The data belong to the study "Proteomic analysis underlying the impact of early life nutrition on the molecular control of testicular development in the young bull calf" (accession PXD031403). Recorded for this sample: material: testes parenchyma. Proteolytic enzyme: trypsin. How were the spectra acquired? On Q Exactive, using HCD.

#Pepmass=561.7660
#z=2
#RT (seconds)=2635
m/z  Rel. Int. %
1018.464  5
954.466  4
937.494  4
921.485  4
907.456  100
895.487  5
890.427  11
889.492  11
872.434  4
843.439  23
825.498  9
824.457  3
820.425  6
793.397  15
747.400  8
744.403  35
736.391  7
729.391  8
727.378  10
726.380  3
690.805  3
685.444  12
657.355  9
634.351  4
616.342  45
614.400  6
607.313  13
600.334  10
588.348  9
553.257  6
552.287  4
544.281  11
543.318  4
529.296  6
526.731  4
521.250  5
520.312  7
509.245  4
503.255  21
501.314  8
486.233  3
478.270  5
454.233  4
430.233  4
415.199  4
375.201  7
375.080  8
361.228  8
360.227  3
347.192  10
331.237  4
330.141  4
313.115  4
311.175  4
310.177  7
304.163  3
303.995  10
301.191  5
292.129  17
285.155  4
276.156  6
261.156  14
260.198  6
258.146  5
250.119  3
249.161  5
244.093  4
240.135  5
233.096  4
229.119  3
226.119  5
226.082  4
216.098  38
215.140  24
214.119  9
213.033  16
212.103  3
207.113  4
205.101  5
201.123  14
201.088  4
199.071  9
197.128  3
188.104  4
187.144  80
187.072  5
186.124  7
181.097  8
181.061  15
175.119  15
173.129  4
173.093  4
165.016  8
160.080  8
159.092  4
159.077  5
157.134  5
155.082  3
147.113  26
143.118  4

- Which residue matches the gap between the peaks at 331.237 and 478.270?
  Between the peaks lies a gap of 147.033, matching methionine (M) with oxidation, for which the residue mass is 147.035.

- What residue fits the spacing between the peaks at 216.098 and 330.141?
  The residue mass of asparagine (N) is 114.043, which matches the gap of 114.043.

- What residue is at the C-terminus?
  Lysine, written K.

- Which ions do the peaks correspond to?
  b2 216.098, y1 147.113, y7-CH4SO 843.439, y6 793.397, y5 607.313, b2-NH3 199.071, y6-CH4SO 729.391, y2 260.198, prec-NH3(2+) 553.257, y4 478.270, y8-NH3 1018.464, W immonium 159.092, b3 330.141, y3 331.237, y8-H2O(2+) 509.245, y5-CH4SO 543.318, a2 188.104, b3-NH3 313.115, y5(2+) 304.163

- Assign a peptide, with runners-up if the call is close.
  1) SQNWEM[+15.9949]AIK 0.99

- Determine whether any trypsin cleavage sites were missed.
  Zero missed sites.

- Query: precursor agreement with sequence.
  theoretical_mz=561.7660; error=-0.1 ppm.